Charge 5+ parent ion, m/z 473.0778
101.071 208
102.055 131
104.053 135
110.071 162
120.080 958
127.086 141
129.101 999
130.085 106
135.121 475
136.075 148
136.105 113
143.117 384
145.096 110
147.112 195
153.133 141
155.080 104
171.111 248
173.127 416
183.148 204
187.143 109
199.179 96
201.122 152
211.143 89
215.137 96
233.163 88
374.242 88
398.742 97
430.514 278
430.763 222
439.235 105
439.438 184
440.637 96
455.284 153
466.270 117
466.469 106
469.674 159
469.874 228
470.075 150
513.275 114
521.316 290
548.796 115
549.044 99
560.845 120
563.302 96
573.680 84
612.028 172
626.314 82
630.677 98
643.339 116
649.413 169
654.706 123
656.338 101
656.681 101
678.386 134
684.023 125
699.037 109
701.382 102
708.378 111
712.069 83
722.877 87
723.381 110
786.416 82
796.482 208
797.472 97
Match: KVTAQDVRKESPLLFKFRAK, probability 0.99
Calculated mass: 2360.3692 Da | Explained intensity: 47% | Bonds covered: 11 of 19 | Protein: Moesin (MSN, P26038) | Position in protein: 64-83 | Measured neutral mass: 2360.353 Da | Stretches of unproven order: K1-V2, V7-L13, R18-A19
Marked peaks: 101.071 Q immonium | 102.055 E immonium | 120.080 F immonium | 129.101 y1-H2O+ | 130.085 y1-NH3+ | 147.112 y1+ | 201.122 y2-NH3+ | 211.143 b2-NH3+ | 374.242 y3+ | 398.742 y6++ | 455.284 y7++ | 469.674 parent-NH3^5 | 469.874 parent-NH3^5 M+1 | 470.075 parent-NH3^5 M+2 | 521.316 y4+ | 573.680 y14+++ | 612.028 y15+++ | 626.314 b6-NH3+ | 643.339 b6+ | 649.413 y5+ | 654.706 y16+++ | 678.386 y17+++ | 712.069 y18+++ | 796.482 y6+

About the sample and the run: In terms of species, the sample is from Homo sapiens. Cleaved with trypsin. The peptide ions were fragmented by HCD.